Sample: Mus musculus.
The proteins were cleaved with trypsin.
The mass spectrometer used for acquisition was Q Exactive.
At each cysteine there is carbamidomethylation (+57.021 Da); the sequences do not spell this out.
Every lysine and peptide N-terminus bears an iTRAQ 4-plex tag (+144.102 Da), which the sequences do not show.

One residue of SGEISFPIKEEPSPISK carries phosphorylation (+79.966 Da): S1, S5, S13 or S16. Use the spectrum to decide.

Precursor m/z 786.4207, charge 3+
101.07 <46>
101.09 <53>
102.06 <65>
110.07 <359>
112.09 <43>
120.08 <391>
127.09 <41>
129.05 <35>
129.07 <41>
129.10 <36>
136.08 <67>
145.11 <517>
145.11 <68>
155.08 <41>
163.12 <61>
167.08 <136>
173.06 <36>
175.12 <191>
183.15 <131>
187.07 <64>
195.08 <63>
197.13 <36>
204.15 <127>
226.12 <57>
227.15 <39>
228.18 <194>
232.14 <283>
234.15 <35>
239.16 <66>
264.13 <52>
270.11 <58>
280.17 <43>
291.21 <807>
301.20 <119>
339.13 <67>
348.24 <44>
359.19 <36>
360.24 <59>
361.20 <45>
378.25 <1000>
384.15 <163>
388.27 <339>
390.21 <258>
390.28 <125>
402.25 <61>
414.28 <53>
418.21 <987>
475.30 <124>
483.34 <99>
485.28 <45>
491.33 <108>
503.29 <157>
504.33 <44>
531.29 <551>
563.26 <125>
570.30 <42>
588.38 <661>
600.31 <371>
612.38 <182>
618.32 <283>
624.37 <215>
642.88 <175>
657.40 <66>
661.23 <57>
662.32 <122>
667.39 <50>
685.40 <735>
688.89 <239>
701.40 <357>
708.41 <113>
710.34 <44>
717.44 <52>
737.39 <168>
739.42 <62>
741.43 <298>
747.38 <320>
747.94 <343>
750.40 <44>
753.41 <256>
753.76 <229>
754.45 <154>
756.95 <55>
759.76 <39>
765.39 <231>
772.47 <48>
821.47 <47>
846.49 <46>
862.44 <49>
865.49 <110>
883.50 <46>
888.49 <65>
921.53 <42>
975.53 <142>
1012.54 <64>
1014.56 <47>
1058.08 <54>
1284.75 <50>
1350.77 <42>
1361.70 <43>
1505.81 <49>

S13 bears the modification, and the peptide is SGEISFPIKEEPS[Phospho]PISK. The ions y2 at 378.25, y3 at 491.33 and y4 at 588.38 fit S13 and not S16. The modification must be on S13, not on S5, to fit b5 at 618.32, b10^2 at 688.89 and b11^2 at 753.41. The modification must be on S13, not on S1, to fit b3 at 418.21, b4 at 531.29 and b5 at 618.32.

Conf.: confident, 99%
Assignments:
102.06  imm. E
120.08  imm. F
145.11  cleaved tag
187.07  internal GE
204.15  a1
232.14  b1
291.21  y1
360.24  y2-18
378.25  y2
390.21  a3
402.25  internal KE
418.21  b3
483.34  internal PIK
491.33  y3
503.29  a4
531.29  b4
588.38  y4
600.31  b5-18
612.38  internal PIKE
618.32  b5
624.37  b9^2
642.88  y9-98^2
657.40  y5-98
688.89  b10^2
737.39  a6
741.43  internal PIKEE
747.38  b6-18
747.94  y11-98^2
753.41  b11^2
753.76  precursor-98^3
754.45  y6-98
765.39  b6
821.47  y12-98^2
862.44  b7
883.50  y7-98
921.53  y14-98^2
975.53  b8
1012.54  y8-98
1014.56  y16-98^2
1284.75  y9-98
1505.81  b11